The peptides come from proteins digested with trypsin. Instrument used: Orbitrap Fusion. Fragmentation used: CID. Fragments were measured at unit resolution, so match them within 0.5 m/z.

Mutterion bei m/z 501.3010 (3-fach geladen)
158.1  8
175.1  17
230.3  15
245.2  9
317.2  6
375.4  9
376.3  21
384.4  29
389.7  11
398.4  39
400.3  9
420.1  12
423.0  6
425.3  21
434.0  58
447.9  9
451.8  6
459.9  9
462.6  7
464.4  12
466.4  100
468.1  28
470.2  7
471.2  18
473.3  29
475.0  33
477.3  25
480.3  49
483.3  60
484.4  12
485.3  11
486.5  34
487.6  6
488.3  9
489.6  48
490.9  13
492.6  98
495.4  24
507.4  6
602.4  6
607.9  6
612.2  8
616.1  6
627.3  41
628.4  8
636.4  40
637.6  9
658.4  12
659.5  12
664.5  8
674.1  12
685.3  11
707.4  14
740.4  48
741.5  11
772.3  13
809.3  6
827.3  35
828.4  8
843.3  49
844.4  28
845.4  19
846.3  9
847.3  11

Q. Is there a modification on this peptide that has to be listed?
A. Yes, this peptide has a TMT 6/10/11-plex tag on the N-terminus and a TMT 6/10/11-plex tag on K9.

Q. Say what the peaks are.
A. 376.3 [y1+], 489.6 [y2+], 245.2 [y2++], 636.4 [y3+], 707.4 [y4+], 423.0 [y5++], 658.4 [b4+], 398.4 [b5++], 434.0 [b6++], 507.4 [b7++], 495.4 [prec-H2O+++], 637.6 [y3+ M+1]

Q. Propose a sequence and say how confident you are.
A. (+229.16)-TVNNHAFLK(+229.16), 0.95